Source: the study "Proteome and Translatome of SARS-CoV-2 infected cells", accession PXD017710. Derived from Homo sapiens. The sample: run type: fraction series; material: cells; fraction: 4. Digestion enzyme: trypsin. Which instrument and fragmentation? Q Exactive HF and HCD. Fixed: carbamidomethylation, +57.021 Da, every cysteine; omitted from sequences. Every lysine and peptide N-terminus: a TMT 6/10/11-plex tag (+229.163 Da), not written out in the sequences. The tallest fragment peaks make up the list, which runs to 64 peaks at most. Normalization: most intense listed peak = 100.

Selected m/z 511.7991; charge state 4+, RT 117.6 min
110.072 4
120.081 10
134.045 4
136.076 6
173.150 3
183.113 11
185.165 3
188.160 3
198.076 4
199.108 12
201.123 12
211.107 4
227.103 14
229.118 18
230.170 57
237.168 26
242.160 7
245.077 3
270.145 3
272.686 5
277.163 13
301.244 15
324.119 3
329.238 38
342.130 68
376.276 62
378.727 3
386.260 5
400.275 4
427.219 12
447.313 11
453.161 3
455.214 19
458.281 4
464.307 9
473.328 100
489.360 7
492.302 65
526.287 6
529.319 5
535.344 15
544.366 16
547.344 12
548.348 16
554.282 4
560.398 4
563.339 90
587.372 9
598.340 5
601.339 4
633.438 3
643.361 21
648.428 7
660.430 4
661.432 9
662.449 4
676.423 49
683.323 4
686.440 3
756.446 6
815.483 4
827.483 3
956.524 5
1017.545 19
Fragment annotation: 136.076 is Imm-Y, 199.108 is int(PE-CO), 201.123 is int(DL-CO), 227.103 is int(PE), 229.118 is int(DL), 230.170 is tag ion, 237.168 is y2²⁺, 245.077 is int(ED), 301.244 is a1, 324.119 is int(PED-H2O), 329.238 is b1, 342.130 is int(PED), 376.276 is y1, 455.214 is int(LPED), 464.307 is a2, 473.328 is y2, 492.302 is b2, 535.344 is a3, 554.282 is int(PEDLV), 563.339 is b3, 587.372 is y3, 648.428 is a4, 676.423 is b4, 683.323 is int(PEDLVE), 686.440 is y4, 815.483 is y5, 1017.545 is b7
Match: VYALPEDLVEVNPK (near certain, 99%)
PTMs: only the fixed ones | Formula: C89[13C]8H156N18[15N]2O27 | Theoretical neutral mass: 2043.1658 Da | Cleavages seen: 10 of 13 | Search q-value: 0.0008 | Protein: Plastin-2 (LCP1, P13796) | Precursor neutral mass: 2043.167 Da